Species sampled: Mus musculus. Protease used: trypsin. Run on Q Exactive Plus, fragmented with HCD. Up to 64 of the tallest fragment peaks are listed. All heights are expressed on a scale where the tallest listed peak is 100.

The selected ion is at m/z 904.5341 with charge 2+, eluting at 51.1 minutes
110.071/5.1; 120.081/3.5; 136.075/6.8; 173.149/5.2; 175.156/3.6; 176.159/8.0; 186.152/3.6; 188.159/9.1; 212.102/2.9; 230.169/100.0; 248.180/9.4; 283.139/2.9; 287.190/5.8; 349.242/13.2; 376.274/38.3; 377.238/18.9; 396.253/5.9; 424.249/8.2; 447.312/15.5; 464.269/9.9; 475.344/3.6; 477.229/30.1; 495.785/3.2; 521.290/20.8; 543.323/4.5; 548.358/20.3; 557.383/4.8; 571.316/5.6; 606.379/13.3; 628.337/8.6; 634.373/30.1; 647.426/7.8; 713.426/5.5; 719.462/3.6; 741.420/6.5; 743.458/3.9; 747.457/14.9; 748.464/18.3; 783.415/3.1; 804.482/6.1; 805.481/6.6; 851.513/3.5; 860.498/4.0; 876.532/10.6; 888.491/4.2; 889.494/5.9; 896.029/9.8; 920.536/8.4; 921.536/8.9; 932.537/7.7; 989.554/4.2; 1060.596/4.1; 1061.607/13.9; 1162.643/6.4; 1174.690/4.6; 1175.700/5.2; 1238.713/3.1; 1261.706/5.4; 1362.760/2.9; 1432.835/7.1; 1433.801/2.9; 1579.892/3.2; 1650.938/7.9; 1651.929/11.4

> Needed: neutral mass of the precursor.
(m/z − 1.00728) × 2 = 1807.054 Da.

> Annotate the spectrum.
imm F 120.081, intact tag 230.169, a1 349.242, y1 376.274, b1 377.238, y2 447.312, b2 464.269, b3 521.290, y3 548.358, a4 606.379, b4 634.373, y4 647.426, a5 719.462, b5 747.457, b6 804.482, y7 876.532, precursor-NH3++ 896.029, b7 932.537, b8 989.554, b9 1060.596, y9 1061.607, y10 1174.690, y10 13C 1175.700

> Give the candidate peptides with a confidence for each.
(tmt)-FSGLLGQGATVTAK(tmt) (99%)

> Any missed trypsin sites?
Zero.

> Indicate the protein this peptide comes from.
Pro-interleukin-16 (Il16, O54824), residues 877 to 890.

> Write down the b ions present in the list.
b1, b2, b3, b4, b5, b6, b7, b8 and b9.

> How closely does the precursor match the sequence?
Expected m/z 904.5377; deviation -4.0 ppm.